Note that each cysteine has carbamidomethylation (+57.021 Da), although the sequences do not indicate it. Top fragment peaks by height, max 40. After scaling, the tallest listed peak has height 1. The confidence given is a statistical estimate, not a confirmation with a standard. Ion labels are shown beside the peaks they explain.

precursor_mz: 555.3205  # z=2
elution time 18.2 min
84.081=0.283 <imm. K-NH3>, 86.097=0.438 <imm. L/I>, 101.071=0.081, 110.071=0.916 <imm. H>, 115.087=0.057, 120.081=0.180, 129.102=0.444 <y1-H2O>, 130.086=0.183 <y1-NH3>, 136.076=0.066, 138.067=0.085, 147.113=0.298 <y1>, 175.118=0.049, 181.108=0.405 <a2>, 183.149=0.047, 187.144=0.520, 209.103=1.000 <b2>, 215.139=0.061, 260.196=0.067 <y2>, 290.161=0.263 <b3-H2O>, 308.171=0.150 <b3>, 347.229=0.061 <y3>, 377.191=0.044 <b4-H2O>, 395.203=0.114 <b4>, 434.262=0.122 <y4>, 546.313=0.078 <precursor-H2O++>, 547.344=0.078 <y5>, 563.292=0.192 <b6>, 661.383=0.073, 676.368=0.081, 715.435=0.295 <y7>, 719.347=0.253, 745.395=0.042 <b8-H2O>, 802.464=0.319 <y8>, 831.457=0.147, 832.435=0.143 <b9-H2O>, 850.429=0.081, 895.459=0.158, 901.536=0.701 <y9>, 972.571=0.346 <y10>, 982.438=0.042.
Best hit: HAVSPALSSIK (confidence 0.99)
Modified residues: none
Formula: C49H84N14O15
Monoisotopic mass: 1108.6241 Da
Explained intensity: 78%
Cleavages seen: 9 of 10
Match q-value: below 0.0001
Protein match: Ribosomal protein S12 (SMACR_04664, A0A8S8ZNG9)
Protein positions: 62-72
Observed mass: 1108.626 Da
Order taken from the database: P5-A6

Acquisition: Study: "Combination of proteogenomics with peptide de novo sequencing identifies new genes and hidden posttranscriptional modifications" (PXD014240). The sample was obtained from Sordaria macrospora. Sample conditions: strain: R19027 (wild type); genotype: wild type; genome: PRJNA391581; material: mycelium; time: 7 days; medium: BMM liquid medium; method: trypsin digestion, pH 8. Enzyme: trypsin.